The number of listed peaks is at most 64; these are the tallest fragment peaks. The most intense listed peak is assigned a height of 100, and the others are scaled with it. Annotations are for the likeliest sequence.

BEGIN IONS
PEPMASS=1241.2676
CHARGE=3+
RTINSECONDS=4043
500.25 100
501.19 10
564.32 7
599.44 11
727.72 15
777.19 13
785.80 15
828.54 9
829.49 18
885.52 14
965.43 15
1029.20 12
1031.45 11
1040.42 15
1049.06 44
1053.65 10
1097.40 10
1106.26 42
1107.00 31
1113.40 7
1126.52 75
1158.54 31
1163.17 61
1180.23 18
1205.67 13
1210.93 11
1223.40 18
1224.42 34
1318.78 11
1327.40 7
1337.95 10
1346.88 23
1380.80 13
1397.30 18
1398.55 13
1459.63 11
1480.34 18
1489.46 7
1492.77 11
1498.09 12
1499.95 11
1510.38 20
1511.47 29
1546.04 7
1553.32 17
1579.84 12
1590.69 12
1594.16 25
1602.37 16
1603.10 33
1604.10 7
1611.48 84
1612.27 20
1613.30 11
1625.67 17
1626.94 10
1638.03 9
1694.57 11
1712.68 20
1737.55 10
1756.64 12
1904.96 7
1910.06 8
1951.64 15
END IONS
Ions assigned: 500.25 = y4, 885.52 = y9, 1158.54 = y11, 785.80 = y15^2+, 829.49 = y16^2+, 965.43 = y19^2+, 1049.06 = y21^2+, 1106.26 = y22^2+, 1163.17 = y23^2+, 1318.78 = y26^2+, 1590.69 = y31^2+, 1625.67 = b15, 1498.09 = b29^2+, 1611.48 = b32^2+, 1327.40 = y13-NH3, 1097.40 = y22-H2O^2+, 1459.63 = y29-H2O^2+, 1553.32 = b31-H2O^2+, 1040.42 = y21-NH3^2+ or y21-H2O^2+, 501.19 = y4 isotope
Putative IDs:
1. TQAEIENENGPTLLDPAGTLSPEADC[Carbamidomethyl]LGTGAVPVER (90%)
Calculated mass: 3720.7789 Da
Error: +0.6 ppm
Bonds covered: 12 of 35
Source protein: Ligand of Numb protein X 2 (LNX2, Q8N448)
Protein positions: 155-190
Organism: Homo sapiens
Neutral mass: 3720.781 Da
Order not shown by the fragments: T1-I5, E6-G10, P11-L13, P16-A17, G18-L20, P22-D25, C26-L27, G28-T29, G30-V32, P33-R36

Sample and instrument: This sample is of Homo sapiens origin. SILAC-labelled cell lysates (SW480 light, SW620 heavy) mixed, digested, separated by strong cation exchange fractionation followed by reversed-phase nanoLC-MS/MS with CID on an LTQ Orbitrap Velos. Conditions of this sample: material: cultured cells; health: colorectal cancer; mixed cell lines: SW480 (non-metastatic) and SW620 (metastatic). Cleaved with trypsin. Measured on LTQ Orbitrap Velos. The fragment scans are low resolution (about ±0.5 m/z).